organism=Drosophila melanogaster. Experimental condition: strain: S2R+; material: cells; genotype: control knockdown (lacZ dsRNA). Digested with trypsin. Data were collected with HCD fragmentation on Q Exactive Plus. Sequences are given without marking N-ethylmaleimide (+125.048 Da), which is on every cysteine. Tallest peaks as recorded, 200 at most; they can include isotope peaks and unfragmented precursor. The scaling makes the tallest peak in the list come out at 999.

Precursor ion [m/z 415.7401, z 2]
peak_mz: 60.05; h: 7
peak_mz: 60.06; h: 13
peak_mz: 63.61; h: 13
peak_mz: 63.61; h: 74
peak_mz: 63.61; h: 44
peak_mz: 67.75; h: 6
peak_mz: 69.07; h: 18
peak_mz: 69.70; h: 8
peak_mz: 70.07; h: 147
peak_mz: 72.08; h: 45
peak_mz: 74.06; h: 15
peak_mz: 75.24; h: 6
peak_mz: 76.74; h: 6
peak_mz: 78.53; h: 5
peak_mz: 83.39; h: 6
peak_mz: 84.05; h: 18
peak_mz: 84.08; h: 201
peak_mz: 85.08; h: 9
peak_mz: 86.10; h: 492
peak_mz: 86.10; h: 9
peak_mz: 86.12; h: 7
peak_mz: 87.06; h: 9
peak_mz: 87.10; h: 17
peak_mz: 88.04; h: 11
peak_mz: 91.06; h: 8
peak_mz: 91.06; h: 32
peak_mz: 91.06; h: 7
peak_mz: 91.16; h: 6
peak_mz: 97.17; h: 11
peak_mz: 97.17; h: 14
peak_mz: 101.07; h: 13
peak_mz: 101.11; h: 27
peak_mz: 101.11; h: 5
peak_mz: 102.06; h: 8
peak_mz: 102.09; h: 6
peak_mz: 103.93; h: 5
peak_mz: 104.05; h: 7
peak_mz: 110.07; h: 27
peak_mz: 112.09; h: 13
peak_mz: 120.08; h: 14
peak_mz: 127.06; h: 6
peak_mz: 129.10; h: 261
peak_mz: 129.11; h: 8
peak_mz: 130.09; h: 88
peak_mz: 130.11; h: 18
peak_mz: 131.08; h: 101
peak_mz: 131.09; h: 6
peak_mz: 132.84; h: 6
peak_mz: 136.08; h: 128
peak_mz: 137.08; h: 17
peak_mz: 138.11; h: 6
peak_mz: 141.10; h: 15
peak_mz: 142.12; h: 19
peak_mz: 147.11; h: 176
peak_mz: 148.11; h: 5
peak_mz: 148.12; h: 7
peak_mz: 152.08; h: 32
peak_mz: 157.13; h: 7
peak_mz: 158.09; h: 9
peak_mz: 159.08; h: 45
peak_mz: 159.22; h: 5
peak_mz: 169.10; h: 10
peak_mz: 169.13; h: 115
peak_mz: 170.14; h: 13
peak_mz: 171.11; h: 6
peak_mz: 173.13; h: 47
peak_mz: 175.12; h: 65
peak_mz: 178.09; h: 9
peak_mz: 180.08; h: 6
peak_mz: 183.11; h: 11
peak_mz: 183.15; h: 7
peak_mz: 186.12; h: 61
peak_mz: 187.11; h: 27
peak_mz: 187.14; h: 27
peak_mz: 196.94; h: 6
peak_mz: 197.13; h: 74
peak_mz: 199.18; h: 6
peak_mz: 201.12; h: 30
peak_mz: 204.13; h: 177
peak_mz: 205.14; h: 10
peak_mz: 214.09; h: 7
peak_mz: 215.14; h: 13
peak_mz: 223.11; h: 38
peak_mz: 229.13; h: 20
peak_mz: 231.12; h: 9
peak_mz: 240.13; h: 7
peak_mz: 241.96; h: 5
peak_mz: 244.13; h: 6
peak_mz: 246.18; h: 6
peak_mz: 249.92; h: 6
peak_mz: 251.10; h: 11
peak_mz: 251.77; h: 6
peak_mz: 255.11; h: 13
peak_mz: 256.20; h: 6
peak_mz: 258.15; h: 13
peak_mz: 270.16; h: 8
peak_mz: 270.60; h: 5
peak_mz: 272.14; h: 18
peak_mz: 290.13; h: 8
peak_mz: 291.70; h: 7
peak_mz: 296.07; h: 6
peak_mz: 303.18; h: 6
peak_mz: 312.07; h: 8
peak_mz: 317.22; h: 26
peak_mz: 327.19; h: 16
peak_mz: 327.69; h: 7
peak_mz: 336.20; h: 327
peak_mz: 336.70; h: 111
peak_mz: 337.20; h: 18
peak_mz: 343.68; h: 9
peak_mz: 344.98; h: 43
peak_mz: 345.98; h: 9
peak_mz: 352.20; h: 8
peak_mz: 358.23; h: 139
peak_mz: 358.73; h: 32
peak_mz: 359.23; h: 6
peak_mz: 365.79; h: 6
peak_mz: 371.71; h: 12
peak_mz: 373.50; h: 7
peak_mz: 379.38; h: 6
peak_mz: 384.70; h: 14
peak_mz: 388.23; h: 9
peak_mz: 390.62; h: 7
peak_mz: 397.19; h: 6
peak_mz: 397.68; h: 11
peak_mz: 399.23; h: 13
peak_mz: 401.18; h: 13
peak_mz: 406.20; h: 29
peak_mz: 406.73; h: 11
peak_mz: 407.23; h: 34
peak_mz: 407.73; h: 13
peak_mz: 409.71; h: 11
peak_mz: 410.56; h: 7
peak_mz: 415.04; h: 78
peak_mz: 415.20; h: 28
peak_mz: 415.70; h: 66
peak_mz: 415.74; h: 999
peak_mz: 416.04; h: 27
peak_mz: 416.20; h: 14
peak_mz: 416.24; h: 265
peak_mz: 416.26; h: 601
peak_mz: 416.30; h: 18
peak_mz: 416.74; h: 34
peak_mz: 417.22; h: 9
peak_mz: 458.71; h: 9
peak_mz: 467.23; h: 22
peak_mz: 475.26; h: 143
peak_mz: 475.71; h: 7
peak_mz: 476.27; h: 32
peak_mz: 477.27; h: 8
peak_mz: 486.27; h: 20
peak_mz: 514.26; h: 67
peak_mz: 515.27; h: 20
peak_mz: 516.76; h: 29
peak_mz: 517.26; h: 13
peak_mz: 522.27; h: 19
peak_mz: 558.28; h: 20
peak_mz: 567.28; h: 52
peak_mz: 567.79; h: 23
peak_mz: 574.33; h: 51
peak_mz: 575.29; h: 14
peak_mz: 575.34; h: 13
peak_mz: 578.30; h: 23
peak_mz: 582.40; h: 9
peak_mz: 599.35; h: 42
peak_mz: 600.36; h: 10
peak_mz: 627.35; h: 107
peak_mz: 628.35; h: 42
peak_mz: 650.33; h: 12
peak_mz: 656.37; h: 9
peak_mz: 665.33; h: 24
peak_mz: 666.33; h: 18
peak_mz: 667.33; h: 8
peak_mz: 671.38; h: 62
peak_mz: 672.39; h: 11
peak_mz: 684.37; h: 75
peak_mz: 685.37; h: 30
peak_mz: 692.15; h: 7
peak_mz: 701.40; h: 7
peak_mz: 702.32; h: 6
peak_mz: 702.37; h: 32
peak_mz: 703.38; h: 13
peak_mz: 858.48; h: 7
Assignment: DREILGK
Estimated confidence: firm
Mods: none; Elemental formula: C35H63N11O12; Theoretical neutral mass: 829.4658 Da; Error: -0.1 ppm; Matched intensity: 49%; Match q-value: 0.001; Source protein: Transcription elongation factor SPT5 (Spt5, Q9V460); Position in protein: 738-744; Measured neutral mass: 829.466 Da; Order taken from the database: none
Fragment annotation: 84.05 -> immonium E-H2O, 84.08 -> immonium K-NH3, 85.08 -> immonium K-NH3 13C, 86.10 -> immonium L/I, 88.04 -> a1, 101.11 -> immonium K, 102.06 -> immonium E, 112.09 -> immonium R-NH3, 129.10 -> y1-H2O, 130.09 -> y1-NH3, 130.11 -> y1-H2O 13C, 131.09 -> y1-NH3 13C, 147.11 -> y1, 148.12 -> y1 13C, 186.12 -> y2-H2O, 187.11 -> y2-NH3, 204.13 -> y2, 205.14 -> y2 13C, 255.11 -> b2-NH3, 272.14 -> b2, 317.22 -> y3, 358.23 -> y6++, 358.73 -> y6++ 13C, 359.23 -> y6++ 13C2, 399.23 -> internal REI, 401.18 -> b3, 406.73 -> parent-H2O++, 407.23 -> parent-NH3++, 407.73 -> parent-NH3++ 13C, 415.74 -> parent++, 416.24 -> parent++ 13C, 416.74 -> parent++ 13C2, 486.27 -> a4, 514.26 -> b4, 515.27 -> b4 13C, 599.35 -> a5, 600.36 -> a5 13C, 627.35 -> b5, 628.35 -> b5 13C, 656.37 -> a6, 684.37 -> b6, 685.37 -> b6 13C